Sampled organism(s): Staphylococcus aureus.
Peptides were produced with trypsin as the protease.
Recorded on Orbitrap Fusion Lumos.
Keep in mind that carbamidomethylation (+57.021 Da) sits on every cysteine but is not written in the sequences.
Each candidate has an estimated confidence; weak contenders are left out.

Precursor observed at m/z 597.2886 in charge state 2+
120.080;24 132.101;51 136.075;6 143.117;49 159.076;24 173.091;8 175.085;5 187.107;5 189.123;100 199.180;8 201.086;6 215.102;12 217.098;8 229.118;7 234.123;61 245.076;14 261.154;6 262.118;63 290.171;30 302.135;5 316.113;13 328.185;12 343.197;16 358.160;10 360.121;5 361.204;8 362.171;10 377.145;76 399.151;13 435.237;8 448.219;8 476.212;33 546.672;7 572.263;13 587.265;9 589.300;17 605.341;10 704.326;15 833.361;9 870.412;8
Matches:
#1 NFDVLDEATGL [99%]
Elemental formula: C52H80N12O20
Calculated monoisotopic mass: 1192.5612 Da
Mass error: +1.2 ppm
Explained intensity: 84%
Bond coverage: 9 of 10
Protein: Alkyl hydroperoxide reductase C (ahpC, P0A0B5)
Species: Staphylococcus aureus
Stretches of unproven order: N1-F2
Peak identities: 189.123 = y2, 377.145 = b3, 262.118 = b2, 234.123 = a2, 132.101 = y1, 476.212 = b4, 290.171 = y3, 159.076 = internal-TG, 120.080 = immonium F, 589.300 = b5, 343.197 = y4-H2O, 704.326 = b6, 245.076 = internal-DE, 572.263 = b5-NH3, 316.113 = internal-DEA, 215.102 = internal-DV, 328.185 = internal-DVL, 362.171 = internal-FDV, 358.160 = internal-LDE, 587.265 = y6-H2O, 833.361 = b7, 361.204 = y4, 173.091 = internal-AT, 448.219 = a4, 229.118 = internal-LD, 201.086 = internal-EA, 187.107 = internal-DV-CO, 360.121 = b3-NH3, 302.135 = internal-EAT